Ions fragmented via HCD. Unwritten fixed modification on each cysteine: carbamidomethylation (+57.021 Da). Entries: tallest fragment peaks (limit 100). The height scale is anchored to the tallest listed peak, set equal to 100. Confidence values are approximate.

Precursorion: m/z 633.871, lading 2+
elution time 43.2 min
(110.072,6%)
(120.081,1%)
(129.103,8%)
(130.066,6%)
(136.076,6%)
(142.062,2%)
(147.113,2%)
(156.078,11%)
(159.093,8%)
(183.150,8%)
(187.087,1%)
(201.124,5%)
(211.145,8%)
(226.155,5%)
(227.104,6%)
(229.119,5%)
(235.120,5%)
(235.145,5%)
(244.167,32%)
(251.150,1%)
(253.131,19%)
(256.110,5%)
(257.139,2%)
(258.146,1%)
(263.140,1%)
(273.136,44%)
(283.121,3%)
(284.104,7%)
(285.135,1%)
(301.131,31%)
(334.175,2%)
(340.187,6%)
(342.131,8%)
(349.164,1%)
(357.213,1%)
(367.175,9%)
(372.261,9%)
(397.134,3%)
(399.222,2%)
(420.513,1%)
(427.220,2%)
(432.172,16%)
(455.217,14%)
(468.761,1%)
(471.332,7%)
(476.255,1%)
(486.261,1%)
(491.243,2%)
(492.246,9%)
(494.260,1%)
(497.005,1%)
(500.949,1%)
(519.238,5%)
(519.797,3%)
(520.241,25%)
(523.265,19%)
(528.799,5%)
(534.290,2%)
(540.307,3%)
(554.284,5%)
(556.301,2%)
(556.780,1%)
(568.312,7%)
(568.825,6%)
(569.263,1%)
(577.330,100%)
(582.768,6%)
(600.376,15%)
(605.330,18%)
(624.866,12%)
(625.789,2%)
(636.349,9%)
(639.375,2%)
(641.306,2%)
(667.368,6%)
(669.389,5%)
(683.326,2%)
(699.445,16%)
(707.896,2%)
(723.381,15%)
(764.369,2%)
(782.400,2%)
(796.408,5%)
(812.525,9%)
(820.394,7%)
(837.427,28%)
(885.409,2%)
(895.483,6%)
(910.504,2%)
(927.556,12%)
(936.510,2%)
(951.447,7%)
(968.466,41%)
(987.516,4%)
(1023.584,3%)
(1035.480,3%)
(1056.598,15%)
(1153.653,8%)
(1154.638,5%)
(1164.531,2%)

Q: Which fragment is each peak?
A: [(129.103, "y1-H2O"), (147.113, "y1"), (183.150, "a2"), (211.145, "b2"), (226.155, "y2-H2O"), (244.167, "y2"), (340.187, "b3"), (342.131, "internal PED"), (357.213, "internal EVK"), (372.261, "y3"), (427.220, "a4"), (455.217, "b4"), (471.332, "y4"), (519.797, "y9-H2O^2+"), (528.799, "y9^2+"), (554.284, "internal PEDLV"), (568.825, "y10-NH3^2+"), (577.330, "y10^2+"), (600.376, "y5"), (624.866, "precursor-H2O^2+"), (639.375, "a6"), (667.368, "b6"), (683.326, "internal PEDLVE"), (699.445, "y6"), (796.408, "b7"), (812.525, "y7"), (895.483, "b8"), (927.556, "y8"), (1023.584, "b9"), (1056.598, "y9"), (1153.653, "y10")]

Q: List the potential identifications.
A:
1. LPEDLVEVKPK 99%

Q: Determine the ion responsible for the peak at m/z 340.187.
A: Assignment for m/z 340.187: b3, i.e. the first 3 residues (LPE), charge 1+.

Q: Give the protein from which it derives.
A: Plastin-3 (PLS3, P13797), residues 603 to 613.